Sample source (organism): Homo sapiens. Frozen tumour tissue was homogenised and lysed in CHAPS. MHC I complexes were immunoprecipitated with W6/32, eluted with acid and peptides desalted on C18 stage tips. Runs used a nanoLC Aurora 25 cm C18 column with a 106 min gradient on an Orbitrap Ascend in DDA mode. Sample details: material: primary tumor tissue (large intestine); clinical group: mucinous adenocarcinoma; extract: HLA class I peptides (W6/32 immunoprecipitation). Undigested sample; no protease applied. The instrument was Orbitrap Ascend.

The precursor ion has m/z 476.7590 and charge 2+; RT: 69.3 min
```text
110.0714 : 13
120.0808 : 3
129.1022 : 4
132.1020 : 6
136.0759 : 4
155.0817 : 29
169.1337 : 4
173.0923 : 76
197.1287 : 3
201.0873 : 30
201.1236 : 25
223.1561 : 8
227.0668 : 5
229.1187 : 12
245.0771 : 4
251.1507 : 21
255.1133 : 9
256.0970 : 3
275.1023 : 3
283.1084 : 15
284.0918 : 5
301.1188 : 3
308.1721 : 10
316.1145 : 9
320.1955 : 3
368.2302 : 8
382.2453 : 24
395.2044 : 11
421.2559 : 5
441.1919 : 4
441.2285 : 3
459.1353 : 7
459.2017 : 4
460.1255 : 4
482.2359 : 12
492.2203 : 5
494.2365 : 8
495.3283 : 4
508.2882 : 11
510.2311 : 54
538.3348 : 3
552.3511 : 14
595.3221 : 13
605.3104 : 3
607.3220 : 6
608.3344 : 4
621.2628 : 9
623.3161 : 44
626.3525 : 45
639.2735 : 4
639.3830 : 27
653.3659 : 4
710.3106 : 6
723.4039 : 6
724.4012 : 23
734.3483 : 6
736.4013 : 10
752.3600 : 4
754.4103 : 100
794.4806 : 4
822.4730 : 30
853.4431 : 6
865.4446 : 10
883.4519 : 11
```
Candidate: VEADGIHLV
Posterior probability: 90%
Modifications: none
Calculated mass: 951.5025 Da
Error: +0.9 ppm
Bonds covered: 5 of 8
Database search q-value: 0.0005
Measured neutral mass: 951.503 Da
Residues the ladder does not order: G5-I6, H7-V9
Annotation:
```text
110.0714 : 13 (imm. H)
120.0808 : 3 (unknown)
129.1022 : 4 (unknown)
132.1020 : 6 (unknown)
136.0759 : 4 (unknown)
155.0817 : 29 (unknown)
169.1337 : 4 (unknown)
173.0923 : 76 (unknown)
197.1287 : 3 (unknown)
201.0873 : 30 (unknown)
201.1236 : 25 (a2)
223.1561 : 8 (unknown)
227.0668 : 5 (unknown)
229.1187 : 12 (b2)
245.0771 : 4 (unknown)
251.1507 : 21 (unknown)
255.1133 : 9 (unknown)
256.0970 : 3 (unknown)
275.1023 : 3 (unknown)
283.1084 : 15 (unknown)
284.0918 : 5 (unknown)
301.1188 : 3 (unknown)
308.1721 : 10 (unknown)
316.1145 : 9 (unknown)
320.1955 : 3 (unknown)
368.2302 : 8 (y3)
382.2453 : 24 (unknown)
395.2044 : 11 (unknown)
421.2559 : 5 (unknown)
441.1919 : 4 (unknown)
441.2285 : 3 (unknown)
459.1353 : 7 (unknown)
459.2017 : 4 (unknown)
460.1255 : 4 (unknown)
482.2359 : 12 (unknown)
492.2203 : 5 (unknown)
494.2365 : 8 (unknown)
495.3283 : 4 (unknown)
508.2882 : 11 (unknown)
510.2311 : 54 (unknown)
538.3348 : 3 (y5)
552.3511 : 14 (unknown)
595.3221 : 13 (unknown)
605.3104 : 3 (unknown)
607.3220 : 6 (unknown)
608.3344 : 4 (unknown)
621.2628 : 9 (unknown)
623.3161 : 44 (unknown)
626.3525 : 45 (unknown)
639.2735 : 4 (unknown)
639.3830 : 27 (unknown)
653.3659 : 4 (y6)
710.3106 : 6 (unknown)
723.4039 : 6 (unknown)
724.4012 : 23 (y7)
734.3483 : 6 (unknown)
736.4013 : 10 (unknown)
752.3600 : 4 (unknown)
754.4103 : 100 (unknown)
794.4806 : 4 (unknown)
822.4730 : 30 (unknown)
853.4431 : 6 (y8)
865.4446 : 10 (unknown)
883.4519 : 11 (unknown)
```